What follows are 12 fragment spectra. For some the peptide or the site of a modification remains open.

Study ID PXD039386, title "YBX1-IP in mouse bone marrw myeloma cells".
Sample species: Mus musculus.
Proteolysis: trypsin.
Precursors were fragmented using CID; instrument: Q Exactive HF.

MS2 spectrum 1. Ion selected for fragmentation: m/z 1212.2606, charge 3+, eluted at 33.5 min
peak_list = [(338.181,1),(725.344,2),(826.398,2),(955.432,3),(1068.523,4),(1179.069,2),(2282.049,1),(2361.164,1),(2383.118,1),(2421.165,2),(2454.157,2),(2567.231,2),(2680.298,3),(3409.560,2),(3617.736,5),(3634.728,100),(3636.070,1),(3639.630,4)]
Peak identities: 338.18 (y2) | 725.34 (y5) | 826.40 (y6) | 955.43 (y7) | 1068.52 (y8) | 1179.07 (y19++) | 2282.05 (b21) | 2383.12 (b22) | 2454.16 (b23) | 2567.23 (b24) | 2680.30 (b25) | 3634.73 (p)
Suggested sequence: LLGGQTSYQSAGDPKEDELYETAIIETNC[Propionamide]VYR (tentative)
Precursor neutral mass: 3633.760 Da

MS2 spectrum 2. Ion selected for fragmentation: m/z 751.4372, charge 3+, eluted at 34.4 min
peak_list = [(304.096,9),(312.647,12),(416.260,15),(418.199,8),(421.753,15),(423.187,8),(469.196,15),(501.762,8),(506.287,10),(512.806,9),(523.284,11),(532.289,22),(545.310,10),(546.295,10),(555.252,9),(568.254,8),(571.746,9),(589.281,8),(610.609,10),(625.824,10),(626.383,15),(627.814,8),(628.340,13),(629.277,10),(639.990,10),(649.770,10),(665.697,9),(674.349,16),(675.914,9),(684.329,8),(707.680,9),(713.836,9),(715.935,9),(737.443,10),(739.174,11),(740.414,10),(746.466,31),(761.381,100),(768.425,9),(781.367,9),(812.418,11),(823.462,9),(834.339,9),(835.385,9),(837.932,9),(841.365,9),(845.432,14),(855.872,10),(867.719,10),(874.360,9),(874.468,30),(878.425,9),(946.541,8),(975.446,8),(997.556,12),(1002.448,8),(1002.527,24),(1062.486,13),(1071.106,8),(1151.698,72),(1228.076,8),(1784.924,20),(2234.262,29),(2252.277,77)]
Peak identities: 416.26 (y3) | 501.76 (y8++) | 545.31 (y4) | 674.35 (y5) | 746.47 (b13++) | 761.38 (y6) | 768.43 (y13-NH3++) | 874.47 (y7) | 946.54 (y16-NH3++) | 1002.53 (y8) | 1151.70 (b10) | 2252.28 (p)
Suggested sequence: LFT[Dehydrated]TVRPLIQVQLSEEQIR (doubtful) or LFTT[Dehydrated]VRPLIQVQLSEEQIR (doubtful)
Precursor neutral mass: 2251.290 Da

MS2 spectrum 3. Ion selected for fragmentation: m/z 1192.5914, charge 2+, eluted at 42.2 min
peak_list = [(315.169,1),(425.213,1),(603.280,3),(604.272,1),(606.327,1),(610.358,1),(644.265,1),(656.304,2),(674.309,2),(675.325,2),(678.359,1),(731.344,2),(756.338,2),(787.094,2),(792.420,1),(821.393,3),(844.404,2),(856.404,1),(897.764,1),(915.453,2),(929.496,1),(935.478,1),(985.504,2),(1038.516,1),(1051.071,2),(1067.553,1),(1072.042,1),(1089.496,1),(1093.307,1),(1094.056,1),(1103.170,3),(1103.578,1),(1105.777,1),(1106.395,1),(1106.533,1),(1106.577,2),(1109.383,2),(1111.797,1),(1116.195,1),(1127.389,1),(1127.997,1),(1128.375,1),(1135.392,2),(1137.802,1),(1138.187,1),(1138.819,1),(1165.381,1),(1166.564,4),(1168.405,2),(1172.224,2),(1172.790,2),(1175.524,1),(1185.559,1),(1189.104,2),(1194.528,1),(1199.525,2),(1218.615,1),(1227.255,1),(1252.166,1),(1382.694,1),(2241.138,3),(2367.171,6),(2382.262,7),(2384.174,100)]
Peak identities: 603.28 (b5) | 656.30 (b6-H2O) | 674.31 (b6) | 675.33 (y6-NH3) | 821.39 (b7) | 1072.04 (y19++) | 1166.56 (y10) | 1218.62 (b11) | 2384.17 (p)
Suggested sequence: [Carbamidomethyl]-SPPYTAFLGNLPYDVTEDSIK (tentative)
Precursor neutral mass: 2383.168 Da

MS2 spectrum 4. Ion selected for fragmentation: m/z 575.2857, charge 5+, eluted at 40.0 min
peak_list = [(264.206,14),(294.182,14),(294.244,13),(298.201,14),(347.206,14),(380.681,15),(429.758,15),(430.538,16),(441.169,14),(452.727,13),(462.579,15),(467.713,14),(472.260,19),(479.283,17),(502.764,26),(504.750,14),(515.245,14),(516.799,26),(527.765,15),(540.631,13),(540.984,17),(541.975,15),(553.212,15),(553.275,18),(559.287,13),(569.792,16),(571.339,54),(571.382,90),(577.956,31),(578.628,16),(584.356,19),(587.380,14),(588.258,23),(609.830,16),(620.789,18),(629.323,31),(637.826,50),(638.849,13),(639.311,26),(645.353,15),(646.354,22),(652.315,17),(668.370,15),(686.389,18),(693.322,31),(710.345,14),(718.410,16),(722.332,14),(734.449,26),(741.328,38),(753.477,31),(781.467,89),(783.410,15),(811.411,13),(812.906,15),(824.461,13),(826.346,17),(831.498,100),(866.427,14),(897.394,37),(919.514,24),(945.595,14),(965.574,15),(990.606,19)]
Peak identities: 516.80 (y8++) | 553.28 (b9-H2O++) | 588.26 (b5-H2O) | 646.35 (y10++) | 811.41 (y14++) | 866.43 (y15-H2O++) | 897.39 (b7) | 919.51 (y7)
Suggested sequence: SFHSFYQLLQGGSEQMLHSLH[Carbamidomethyl]LQK (doubtful) or SFHSFYQLLQGGSEQMLH[Carbamidomethyl]SLHLQK (doubtful)
Precursor neutral mass: 2871.392 Da

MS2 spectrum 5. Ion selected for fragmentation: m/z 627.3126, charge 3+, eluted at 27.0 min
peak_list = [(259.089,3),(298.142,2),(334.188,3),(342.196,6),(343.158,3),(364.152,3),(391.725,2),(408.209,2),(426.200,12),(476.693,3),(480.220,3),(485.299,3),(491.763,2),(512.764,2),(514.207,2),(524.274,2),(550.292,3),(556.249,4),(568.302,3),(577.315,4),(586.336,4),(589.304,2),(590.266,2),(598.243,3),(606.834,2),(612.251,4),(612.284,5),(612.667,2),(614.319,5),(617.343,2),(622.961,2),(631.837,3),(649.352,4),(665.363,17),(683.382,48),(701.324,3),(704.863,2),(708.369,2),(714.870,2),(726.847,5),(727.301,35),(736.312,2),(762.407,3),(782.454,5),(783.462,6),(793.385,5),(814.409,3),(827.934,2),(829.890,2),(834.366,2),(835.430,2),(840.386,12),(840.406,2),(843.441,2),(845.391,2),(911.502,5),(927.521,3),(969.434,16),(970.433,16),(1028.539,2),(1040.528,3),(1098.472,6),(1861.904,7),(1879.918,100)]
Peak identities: 298.14 (D[Dehydrated]TV internal) | 342.20 (y6++) | 391.73 (y7++) | 426.20 (b4) | 568.30 (y10-H2O++) | 577.32 (y10++) | 586.34 (y5) | 612.28 (b5) | 665.36 (y6-H2O) | 683.38 (y6) | 727.30 (b6) | 782.45 (y7) | 827.93 (y14++) | 829.89 (b14-H2O++) | 840.39 (b7) | 911.50 (y8) | 969.43 (b8) | 970.43 (b8 isotope) | 1040.53 (y9) | 1098.47 (b9) | 1879.92 (p)
Suggested sequence: QD[Dehydrated]TVWDIEEVPRPEGK (tentative) or QDTVWD[Dehydrated]IEEVPRPEGK (doubtful) or QDT[Dehydrated]VWDIEEVPRPEGK (doubtful)
From protein: Trinucleotide repeat-containing gene 6B protein (Tnrc6b, Q8BKI2)
Precursor neutral mass: 1878.916 Da

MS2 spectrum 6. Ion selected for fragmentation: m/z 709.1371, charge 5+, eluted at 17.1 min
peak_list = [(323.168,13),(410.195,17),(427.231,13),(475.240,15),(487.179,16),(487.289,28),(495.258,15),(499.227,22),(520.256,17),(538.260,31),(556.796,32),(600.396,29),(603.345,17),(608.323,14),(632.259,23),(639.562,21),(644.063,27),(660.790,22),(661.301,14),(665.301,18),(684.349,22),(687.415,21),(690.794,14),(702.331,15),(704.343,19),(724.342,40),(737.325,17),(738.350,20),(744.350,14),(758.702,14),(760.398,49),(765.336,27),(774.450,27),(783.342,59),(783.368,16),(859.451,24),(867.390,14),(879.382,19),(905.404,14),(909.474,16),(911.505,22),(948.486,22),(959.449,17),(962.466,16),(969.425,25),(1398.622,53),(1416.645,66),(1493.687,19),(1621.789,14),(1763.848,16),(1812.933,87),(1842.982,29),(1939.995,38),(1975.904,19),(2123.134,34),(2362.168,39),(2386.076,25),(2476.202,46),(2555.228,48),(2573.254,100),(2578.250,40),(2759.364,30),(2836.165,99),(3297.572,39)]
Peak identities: 475.24 (HVHT internal) | 538.26 (PPQSQ internal) | 556.80 (y10++) | 687.42 (y6) | 724.34 (PPQSQW internal) | 765.34 (b7-H2O) | 774.45 (y7) | 783.34 (b7) | 905.40 (b15-NH3++) | 911.51 (y8) | 969.43 (b8) | 1812.93 (y16) | 2362.17 (y20) | 2476.20 (y21) | 2555.23 (y22-H2O) | 2573.25 (y22) | 2759.36 (y23)
Suggested sequence: [Carbamyl]-MAPPQSQWPNYEEKPHVHTESNHSSIAIQR (doubtful)
Precursor neutral mass: 3540.649 Da

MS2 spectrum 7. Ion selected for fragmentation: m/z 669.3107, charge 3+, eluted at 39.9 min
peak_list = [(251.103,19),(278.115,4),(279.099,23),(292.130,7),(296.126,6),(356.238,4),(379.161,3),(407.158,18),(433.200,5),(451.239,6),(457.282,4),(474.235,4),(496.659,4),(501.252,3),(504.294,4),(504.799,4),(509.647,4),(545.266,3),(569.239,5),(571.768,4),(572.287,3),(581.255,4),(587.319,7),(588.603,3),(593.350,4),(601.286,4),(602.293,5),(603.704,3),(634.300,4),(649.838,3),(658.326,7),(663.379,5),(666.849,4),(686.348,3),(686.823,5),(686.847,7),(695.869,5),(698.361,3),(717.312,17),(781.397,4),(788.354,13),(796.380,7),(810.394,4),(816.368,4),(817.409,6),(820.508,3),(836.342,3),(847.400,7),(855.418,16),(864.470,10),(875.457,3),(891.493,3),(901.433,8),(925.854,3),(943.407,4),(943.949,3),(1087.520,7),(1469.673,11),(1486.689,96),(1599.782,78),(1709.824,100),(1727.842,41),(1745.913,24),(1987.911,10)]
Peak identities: 251.10 (a2) | 279.10 (b2) | 292.13 (YQ internal) | 379.16 (a3) | 407.16 (b3) | 601.29 (y9++) | 717.31 (y5) | 788.35 (y6) | 855.42 (y14-H2O++) | 901.43 (y7) | 1087.52 (y8) | 1469.67 (y12-NH3) | 1486.69 (y12) | 1599.78 (y13) | 1709.82 (y14-H2O) | 1727.84 (y14)
Suggested sequence: DYQLN[Deamidated]GLNWLAHSWC[Carbamidomethyl]K (leaning) or DYQLNGLN[Deamidated]WLAHSWC[Carbamidomethyl]K (doubtful)
From protein: Chromodomain-helicase-DNA-binding protein 1 (Chd1, P40201)
Precursor neutral mass: 2004.910 Da

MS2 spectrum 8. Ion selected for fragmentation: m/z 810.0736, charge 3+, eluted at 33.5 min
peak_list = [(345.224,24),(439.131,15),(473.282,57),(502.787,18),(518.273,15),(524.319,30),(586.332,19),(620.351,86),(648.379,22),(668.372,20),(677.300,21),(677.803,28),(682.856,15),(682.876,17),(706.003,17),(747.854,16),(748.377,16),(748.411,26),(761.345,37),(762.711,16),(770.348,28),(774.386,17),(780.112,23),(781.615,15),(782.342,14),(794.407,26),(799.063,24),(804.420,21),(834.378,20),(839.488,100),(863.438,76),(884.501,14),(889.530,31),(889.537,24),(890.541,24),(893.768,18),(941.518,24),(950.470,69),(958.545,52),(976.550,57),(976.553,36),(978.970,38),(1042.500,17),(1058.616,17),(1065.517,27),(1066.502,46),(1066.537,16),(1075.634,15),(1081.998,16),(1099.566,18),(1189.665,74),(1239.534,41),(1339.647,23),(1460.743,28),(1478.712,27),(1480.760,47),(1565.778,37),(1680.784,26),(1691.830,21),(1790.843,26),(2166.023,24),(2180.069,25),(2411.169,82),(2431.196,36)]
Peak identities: none
Suggested sequence: unassigned
Precursor neutral mass: 2427.199 Da

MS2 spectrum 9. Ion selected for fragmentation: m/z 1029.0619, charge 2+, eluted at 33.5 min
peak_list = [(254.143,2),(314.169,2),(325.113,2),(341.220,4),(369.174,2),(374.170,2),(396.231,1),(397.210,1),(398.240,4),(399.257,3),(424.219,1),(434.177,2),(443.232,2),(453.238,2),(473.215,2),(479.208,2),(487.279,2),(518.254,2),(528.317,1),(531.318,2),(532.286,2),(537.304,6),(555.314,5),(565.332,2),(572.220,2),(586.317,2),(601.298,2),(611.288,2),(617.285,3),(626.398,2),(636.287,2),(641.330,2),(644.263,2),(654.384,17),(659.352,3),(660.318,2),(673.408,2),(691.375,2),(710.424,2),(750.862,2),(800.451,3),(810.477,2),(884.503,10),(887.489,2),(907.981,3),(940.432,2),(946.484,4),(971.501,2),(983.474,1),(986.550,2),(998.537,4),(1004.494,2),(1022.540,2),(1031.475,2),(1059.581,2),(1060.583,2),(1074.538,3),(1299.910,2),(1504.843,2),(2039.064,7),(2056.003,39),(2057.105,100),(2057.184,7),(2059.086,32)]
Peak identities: 341.22 (y3) | 424.22 (b5-H2O) | 537.30 (b6-H2O) | 555.31 (b6) | 654.38 (b7) | 673.41 (y5) | 884.50 (y7) | 887.49 (y15++) | 946.48 (b9) | 998.54 (y8) | 1059.58 (b10) | 1060.58 (b10 isotope) | 2057.11 (p)
Suggested sequence: SPVASIVYELNPNFK[Carbamidomethyl]PPK (doubtful)
Precursor neutral mass: 2056.109 Da

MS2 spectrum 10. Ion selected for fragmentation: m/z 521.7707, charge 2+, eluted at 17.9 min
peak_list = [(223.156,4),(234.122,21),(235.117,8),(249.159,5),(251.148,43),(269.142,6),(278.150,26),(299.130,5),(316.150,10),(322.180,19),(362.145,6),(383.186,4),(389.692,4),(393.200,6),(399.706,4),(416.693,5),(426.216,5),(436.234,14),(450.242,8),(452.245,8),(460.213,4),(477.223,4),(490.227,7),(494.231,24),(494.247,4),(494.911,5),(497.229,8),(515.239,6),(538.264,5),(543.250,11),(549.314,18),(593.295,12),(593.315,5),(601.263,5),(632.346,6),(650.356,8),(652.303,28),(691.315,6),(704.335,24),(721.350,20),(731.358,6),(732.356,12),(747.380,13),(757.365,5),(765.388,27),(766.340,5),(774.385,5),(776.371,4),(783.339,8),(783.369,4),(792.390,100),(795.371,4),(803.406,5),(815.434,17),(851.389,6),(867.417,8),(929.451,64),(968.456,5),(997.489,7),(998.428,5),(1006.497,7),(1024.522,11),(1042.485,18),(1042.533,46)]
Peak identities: 223.16 (a2) | 251.15 (b2) | 278.15 (y2) | 316.15 (VTD internal) | 450.24 (b4) | 494.23 (y4) | 549.31 (b5) | 593.30 (y5) | 632.35 (b6-H2O) | 650.36 (b6) | 704.34 (y6-NH3) | 721.35 (y6) | 747.38 (b7-H2O) | 765.39 (b7) | 774.39 (y7-H2O) | 792.39 (y7) | 929.45 (y8) | 1042.53 (p)
Suggested sequence: LHAQVTDMK (confident)
Monoisotopic mass: 1041.5277 Da
From protein: Myosin-9 (Myh9, Q8VDD5)
Precursor neutral mass: 1041.527 Da

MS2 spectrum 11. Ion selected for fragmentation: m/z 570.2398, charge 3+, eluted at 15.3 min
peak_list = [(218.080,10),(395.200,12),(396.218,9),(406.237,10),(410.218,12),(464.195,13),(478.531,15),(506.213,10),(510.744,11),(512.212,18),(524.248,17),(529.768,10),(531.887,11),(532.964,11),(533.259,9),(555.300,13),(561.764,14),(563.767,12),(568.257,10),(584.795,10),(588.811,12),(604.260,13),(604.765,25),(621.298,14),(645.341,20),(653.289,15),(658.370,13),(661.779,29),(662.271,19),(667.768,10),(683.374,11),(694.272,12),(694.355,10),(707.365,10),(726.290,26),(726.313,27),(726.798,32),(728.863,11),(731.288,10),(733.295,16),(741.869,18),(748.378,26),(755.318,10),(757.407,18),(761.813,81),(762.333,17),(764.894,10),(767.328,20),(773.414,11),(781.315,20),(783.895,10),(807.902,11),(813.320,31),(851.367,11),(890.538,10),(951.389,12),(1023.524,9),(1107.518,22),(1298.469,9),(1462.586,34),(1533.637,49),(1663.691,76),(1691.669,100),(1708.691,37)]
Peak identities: 395.20 (y3) | 524.25 (y4) | 604.26 (y9++) | 653.29 (y5) | 661.78 (y10++) | 726.29 (y11++) | 726.80 (y11++ isotope) | 761.81 (y12++) | 813.32 (y6) | 1708.69 (p)
Suggested sequence: WAEDKEHC[Carbamidomethyl]EEYGR (confident)
Monoisotopic mass: 1707.6947 Da
From protein: RNA-splicing ligase RtcB homolog (Rtcb, Q99LF4)
Precursor neutral mass: 1707.698 Da

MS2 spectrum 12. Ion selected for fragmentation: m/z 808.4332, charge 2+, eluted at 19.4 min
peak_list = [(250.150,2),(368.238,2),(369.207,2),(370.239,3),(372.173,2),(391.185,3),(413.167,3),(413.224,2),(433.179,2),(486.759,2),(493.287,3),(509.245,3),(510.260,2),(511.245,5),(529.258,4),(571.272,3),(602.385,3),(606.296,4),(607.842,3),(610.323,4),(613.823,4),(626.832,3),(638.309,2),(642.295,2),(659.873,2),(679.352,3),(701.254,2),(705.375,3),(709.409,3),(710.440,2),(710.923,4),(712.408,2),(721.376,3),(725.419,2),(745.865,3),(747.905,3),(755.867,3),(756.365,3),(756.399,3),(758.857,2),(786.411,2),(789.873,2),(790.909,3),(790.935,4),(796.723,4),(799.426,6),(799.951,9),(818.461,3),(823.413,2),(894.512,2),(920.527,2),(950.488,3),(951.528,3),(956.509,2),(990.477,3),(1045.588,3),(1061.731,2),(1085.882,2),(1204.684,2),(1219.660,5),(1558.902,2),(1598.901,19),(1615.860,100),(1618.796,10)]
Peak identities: 571.27 (b6) | 602.39 (y5) | 606.30 (b12-NH3++) | 610.32 (y11++) | 756.40 (b8) | 799.43 (p-H2O++) | 1045.59 (y9) | 1219.66 (y11) | 1615.86 (p)
Suggested sequence: GPLESSGKEEITQLK (tentative)
Precursor neutral mass: 1614.852 Da